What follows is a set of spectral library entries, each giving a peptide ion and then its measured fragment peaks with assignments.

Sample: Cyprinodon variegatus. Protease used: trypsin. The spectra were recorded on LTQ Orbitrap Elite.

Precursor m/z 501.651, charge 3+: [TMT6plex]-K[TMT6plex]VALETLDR
MZ 104.053 abundance 40
MZ 110.071 abundance 297
MZ 120.081 abundance 91
MZ 136.076 abundance 41
MZ 156.077 abundance 354
MZ 158.092 abundance 66 ann y1-NH3
MZ 173.150 abundance 50
MZ 175.119 abundance 347 ann y1
MZ 186.153 abundance 54
MZ 225.098 abundance 59
MZ 230.170 abundance 532 ann whole tag
MZ 243.109 abundance 117
MZ 248.180 abundance 88
MZ 251.248 abundance 666
MZ 253.242 abundance 726
MZ 255.248 abundance 1000
MZ 255.261 abundance 737
MZ 257.255 abundance 452
MZ 257.268 abundance 311
MZ 261.269 abundance 227
MZ 273.119 abundance 61 ann y2-NH3
MZ 280.220 abundance 120
MZ 290.146 abundance 37 ann y2
MZ 294.217 abundance 60 ann b1++
MZ 317.202 abundance 55
MZ 329.754 abundance 119
MZ 343.751 abundance 54 ann b2++
MZ 367.229 abundance 57
MZ 375.311 abundance 39
MZ 376.276 abundance 145
MZ 388.275 abundance 49
MZ 415.285 abundance 41
MZ 416.270 abundance 229
MZ 421.814 abundance 54
MZ 429.089 abundance 227
MZ 435.811 abundance 56 ann b4++
MZ 486.975 abundance 47
MZ 504.275 abundance 73 ann y4
MZ 515.338 abundance 410
MZ 586.411 abundance 45
MZ 596.383 abundance 57
MZ 628.424 abundance 257
MZ 637.386 abundance 41
MZ 672.904 abundance 92
MZ 729.536 abundance 114 ann a3
MZ 757.532 abundance 252 ann b3
MZ 759.458 abundance 60
MZ 816.528 abundance 36
MZ 817.440 abundance 127 ann y7
MZ 916.509 abundance 145 ann y8
MZ 973.678 abundance 69
MZ 999.659 abundance 446 ann b5
MZ 1100.704 abundance 116 ann b6
MZ 1188.673 abundance 68
MZ 1189.667 abundance 81
MZ 1192.687 abundance 185
MZ 1194.687 abundance 70
MZ 1206.473 abundance 43
MZ 1328.807 abundance 71 ann b8
MZ 1345.808 abundance 230
MZ 1347.807 abundance 519
MZ 1348.658 abundance 37
MZ 1375.250 abundance 42
MZ 1502.925 abundance 276 ann prec
ID confidence: 99%

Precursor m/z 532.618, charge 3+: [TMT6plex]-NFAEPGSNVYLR
MZ 102.054 abundance 170 ann imm E
MZ 120.081 abundance 331 ann imm F
MZ 136.076 abundance 146 ann imm Y
MZ 141.102 abundance 48
MZ 155.081 abundance 133 ann int. PG
MZ 158.092 abundance 104 ann y1-NH3
MZ 175.119 abundance 235 ann y1
MZ 183.149 abundance 106
MZ 186.124 abundance 58
MZ 202.082 abundance 67 ann int. SN
MZ 209.092 abundance 57
MZ 211.144 abundance 73
MZ 230.170 abundance 336 ann whole tag
MZ 242.114 abundance 42 ann int. PGS
MZ 249.160 abundance 92
MZ 251.247 abundance 349
MZ 253.229 abundance 293
MZ 255.248 abundance 426
MZ 255.261 abundance 150
MZ 256.128 abundance 53
MZ 257.255 abundance 105
MZ 257.268 abundance 119
MZ 259.104 abundance 52 ann int. GSN
MZ 259.274 abundance 98
MZ 268.165 abundance 66
MZ 271.177 abundance 121 ann y2-NH3
MZ 288.203 abundance 128 ann y2
MZ 301.151 abundance 47 ann int. SNV
MZ 316.217 abundance 85 ann a1
MZ 330.176 abundance 45
MZ 339.130 abundance 71
MZ 344.213 abundance 701 ann b1
MZ 356.157 abundance 62 ann int. PGSN
MZ 358.171 abundance 45 ann int. GSNV
MZ 376.276 abundance 113
MZ 429.090 abundance 144
MZ 451.267 abundance 140 ann y3
MZ 463.287 abundance 419 ann a2
MZ 491.282 abundance 1000 ann b2
MZ 499.661 abundance 46
MZ 534.324 abundance 210 ann a3
MZ 545.328 abundance 44
MZ 550.336 abundance 120 ann y4
MZ 562.318 abundance 551 ann b3
MZ 603.344 abundance 51
MZ 663.364 abundance 204 ann a4
MZ 674.382 abundance 108
MZ 685.399 abundance 111
MZ 691.362 abundance 393 ann b4
MZ 751.406 abundance 136 ann y6
MZ 759.250 abundance 44
MZ 771.431 abundance 55
MZ 790.413 abundance 45 ann y7-H2O
MZ 808.430 abundance 489 ann y7
MZ 855.504 abundance 54
MZ 905.484 abundance 340 ann y8
MZ 909.507 abundance 58
MZ 912.522 abundance 63
MZ 998.358 abundance 50
MZ 1049.480 abundance 54
MZ 1120.883 abundance 44
MZ 1173.842 abundance 43
MZ 1241.095 abundance 45
MZ 1297.924 abundance 44
ID confidence: 99%

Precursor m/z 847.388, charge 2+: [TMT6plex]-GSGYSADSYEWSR
MZ 112.087 abundance 58 ann imm R-NH3
MZ 116.070 abundance 52
MZ 136.076 abundance 354 ann imm Y
MZ 157.061 abundance 41
MZ 158.092 abundance 101 ann y1-NH3
MZ 173.150 abundance 42
MZ 175.119 abundance 301 ann y1
MZ 186.153 abundance 45
MZ 188.160 abundance 54
MZ 223.107 abundance 60
MZ 230.170 abundance 378 ann whole tag
MZ 245.124 abundance 89 ann y2-NH3
MZ 251.102 abundance 128
MZ 251.248 abundance 856
MZ 253.242 abundance 636
MZ 255.249 abundance 1000
MZ 255.261 abundance 607
MZ 257.255 abundance 372
MZ 257.268 abundance 321
MZ 259.197 abundance 54 ann a1
MZ 261.269 abundance 239
MZ 262.151 abundance 90 ann y2
MZ 274.104 abundance 86 ann int. SAD
MZ 287.191 abundance 134 ann b1
MZ 288.134 abundance 53
MZ 293.113 abundance 47
MZ 308.124 abundance 42 ann int. SGY
MZ 317.175 abundance 432
MZ 341.174 abundance 39
MZ 346.229 abundance 85 ann a2
MZ 361.135 abundance 41 ann int. SADS
MZ 374.224 abundance 73 ann b2
MZ 380.145 abundance 59 ann int. SYE
MZ 411.198 abundance 43
MZ 414.177 abundance 66
MZ 429.090 abundance 134
MZ 431.204 abundance 76 ann y3-NH3
MZ 431.246 abundance 97 ann b3
MZ 437.166 abundance 48 ann int. YSAD
MZ 448.230 abundance 247 ann y3
MZ 566.315 abundance 121 ann a4
MZ 577.273 abundance 70 ann y4
MZ 594.309 abundance 173 ann b4
MZ 653.344 abundance 80 ann a5
MZ 663.326 abundance 58 ann b5-H2O
MZ 681.339 abundance 205 ann b5
MZ 740.335 abundance 64 ann y5
MZ 752.375 abundance 65 ann b6
MZ 827.368 abundance 565 ann y6
MZ 867.404 abundance 505 ann b7
MZ 936.421 abundance 57 ann b8-H2O
MZ 954.437 abundance 257 ann b8
MZ 1089.498 abundance 77 ann a9
MZ 1100.463 abundance 52 ann y9
MZ 1117.492 abundance 142 ann b9
MZ 1218.543 abundance 92 ann a10
MZ 1246.533 abundance 131 ann b10
MZ 1320.535 abundance 42
MZ 1431.014 abundance 38
MZ 1464.585 abundance 92
MZ 1520.625 abundance 78
MZ 1536.621 abundance 157
MZ 1538.646 abundance 409
MZ 1693.764 abundance 305 ann prec
ID confidence: 99%

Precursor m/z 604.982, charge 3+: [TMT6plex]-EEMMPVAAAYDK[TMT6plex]
MZ 104.053 abundance 135 ann imm M
MZ 111.044 abundance 21
MZ 115.087 abundance 30 ann int. AA-CO
MZ 133.086 abundance 93
MZ 136.076 abundance 143 ann imm Y
MZ 137.059 abundance 17
MZ 143.082 abundance 31 ann int. AA
MZ 155.070 abundance 87
MZ 169.134 abundance 134 ann int. PV-CO
MZ 175.119 abundance 23
MZ 177.112 abundance 21
MZ 197.128 abundance 89 ann int. PV
MZ 207.113 abundance 48
MZ 230.170 abundance 195 ann whole tag
MZ 251.247 abundance 151
MZ 253.242 abundance 176
MZ 255.249 abundance 169
MZ 255.261 abundance 158
MZ 257.255 abundance 97
MZ 257.268 abundance 93
MZ 261.268 abundance 58
MZ 268.166 abundance 46 ann int. PVA
MZ 273.176 abundance 24
MZ 276.064 abundance 20
MZ 330.271 abundance 16
MZ 331.218 abundance 19 ann a1
MZ 343.254 abundance 20
MZ 359.212 abundance 27 ann b1
MZ 359.242 abundance 26
MZ 376.275 abundance 252 ann y1
MZ 429.089 abundance 56
MZ 460.261 abundance 35 ann a2
MZ 488.255 abundance 333 ann b2
MZ 491.303 abundance 250 ann y2
MZ 501.322 abundance 61
MZ 544.365 abundance 32
MZ 572.359 abundance 52
MZ 589.391 abundance 19
MZ 591.302 abundance 121 ann a3
MZ 611.400 abundance 16
MZ 618.295 abundance 16
MZ 619.296 abundance 701 ann b3
MZ 654.366 abundance 242 ann y3
MZ 700.417 abundance 68
MZ 705.337 abundance 28
MZ 722.341 abundance 145 ann a4
MZ 725.402 abundance 121 ann y4
MZ 750.336 abundance 1000 ann b4
MZ 796.438 abundance 51 ann y5
MZ 847.388 abundance 43 ann b5
MZ 867.478 abundance 58 ann y6
MZ 918.459 abundance 18 ann a6
MZ 936.864 abundance 15
MZ 946.456 abundance 101 ann b6
MZ 1012.997 abundance 16
MZ 1018.493 abundance 31
MZ 1119.563 abundance 17
MZ 1397.254 abundance 18
MZ 1560.153 abundance 24
MZ 1613.692 abundance 17
MZ 1623.667 abundance 18
MZ 1699.719 abundance 18
MZ 1720.569 abundance 17
MZ 1818.932 abundance 21
ID confidence: 99%

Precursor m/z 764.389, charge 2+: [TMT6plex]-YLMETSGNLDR
MZ 104.053 abundance 29 ann imm M
MZ 112.087 abundance 49 ann imm R-NH3
MZ 116.071 abundance 56
MZ 136.076 abundance 46 ann imm Y
MZ 158.092 abundance 89 ann y1-NH3
MZ 172.072 abundance 35
MZ 173.149 abundance 47
MZ 175.119 abundance 571 ann y1
MZ 183.113 abundance 30
MZ 186.153 abundance 70
MZ 188.160 abundance 51
MZ 217.137 abundance 53
MZ 229.167 abundance 37
MZ 229.187 abundance 32
MZ 230.170 abundance 815 ann whole tag
MZ 239.115 abundance 26
MZ 245.131 abundance 32
MZ 251.248 abundance 605
MZ 253.242 abundance 579
MZ 255.249 abundance 1000
MZ 255.261 abundance 464
MZ 257.255 abundance 362
MZ 257.268 abundance 360
MZ 259.104 abundance 80 ann int. SGN
MZ 261.269 abundance 272
MZ 273.119 abundance 101 ann y2-NH3
MZ 277.154 abundance 39
MZ 290.146 abundance 59 ann y2
MZ 351.203 abundance 27
MZ 360.151 abundance 38 ann int. TSGN
MZ 365.238 abundance 260 ann a1
MZ 374.174 abundance 43 ann int. LME
MZ 386.203 abundance 38 ann y3-NH3
MZ 393.233 abundance 363 ann b1
MZ 419.238 abundance 33
MZ 429.088 abundance 110
MZ 475.228 abundance 39
MZ 478.323 abundance 67 ann a2
MZ 500.247 abundance 43 ann y4-NH3
MZ 506.317 abundance 259 ann b2
MZ 521.174 abundance 56
MZ 574.294 abundance 54 ann y5
MZ 637.358 abundance 254 ann b3
MZ 661.324 abundance 68 ann y6
MZ 738.405 abundance 50 ann a4
MZ 762.374 abundance 158 ann y7
MZ 766.400 abundance 229 ann b4
MZ 867.444 abundance 61 ann b5
MZ 891.421 abundance 78 ann y8
MZ 1011.502 abundance 85 ann b7
MZ 1022.457 abundance 69 ann y9
MZ 1023.443 abundance 42
MZ 1125.548 abundance 39 ann b8
MZ 1126.536 abundance 50
MZ 1135.540 abundance 190 ann y10
MZ 1298.598 abundance 120
MZ 1354.638 abundance 26
MZ 1355.629 abundance 81
MZ 1370.637 abundance 102
MZ 1371.644 abundance 327
MZ 1374.636 abundance 70
MZ 1477.372 abundance 28
MZ 1505.813 abundance 29
MZ 1527.764 abundance 135 ann prec
ID confidence: 99%

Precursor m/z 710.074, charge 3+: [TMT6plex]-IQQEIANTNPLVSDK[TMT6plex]
MZ 101.071 abundance 81 ann imm Q
MZ 102.236 abundance 60
MZ 106.159 abundance 64
MZ 110.071 abundance 112
MZ 110.527 abundance 61
MZ 133.086 abundance 284
MZ 144.873 abundance 59
MZ 145.043 abundance 67
MZ 161.483 abundance 60
MZ 172.174 abundance 64
MZ 182.879 abundance 65
MZ 183.149 abundance 309
MZ 190.874 abundance 60
MZ 206.140 abundance 59
MZ 207.692 abundance 64
MZ 211.144 abundance 134
MZ 251.248 abundance 450
MZ 251.381 abundance 77
MZ 253.242 abundance 385
MZ 255.249 abundance 961
MZ 255.260 abundance 241
MZ 257.256 abundance 242
MZ 257.268 abundance 203
MZ 258.905 abundance 62
MZ 261.269 abundance 164
MZ 271.144 abundance 86
MZ 271.864 abundance 68
MZ 291.135 abundance 103
MZ 297.040 abundance 63
MZ 343.255 abundance 157 ann b1
MZ 364.711 abundance 143
MZ 376.276 abundance 584 ann y1
MZ 414.947 abundance 79
MZ 429.089 abundance 296
MZ 442.440 abundance 73
MZ 443.697 abundance 69
MZ 459.333 abundance 812
MZ 471.314 abundance 280 ann b2
MZ 491.302 abundance 91 ann y2
MZ 493.094 abundance 100
MZ 508.318 abundance 107
MZ 557.783 abundance 77
MZ 564.817 abundance 128
MZ 578.334 abundance 521 ann y3
MZ 599.373 abundance 353 ann b3
MZ 633.000 abundance 81
MZ 677.402 abundance 542 ann y4
MZ 700.423 abundance 127 ann a4
MZ 715.887 abundance 125
MZ 715.950 abundance 82
MZ 728.413 abundance 1000 ann b4
MZ 841.495 abundance 445 ann b5
MZ 865.686 abundance 93
MZ 874.071 abundance 91
MZ 887.532 abundance 214 ann y6
MZ 912.534 abundance 414 ann b6
MZ 964.544 abundance 165
MZ 968.906 abundance 107
MZ 1027.568 abundance 109
MZ 1040.668 abundance 105
MZ 1066.762 abundance 102
MZ 1323.940 abundance 129
MZ 1745.129 abundance 170
MZ 1825.140 abundance 131
ID confidence: 99%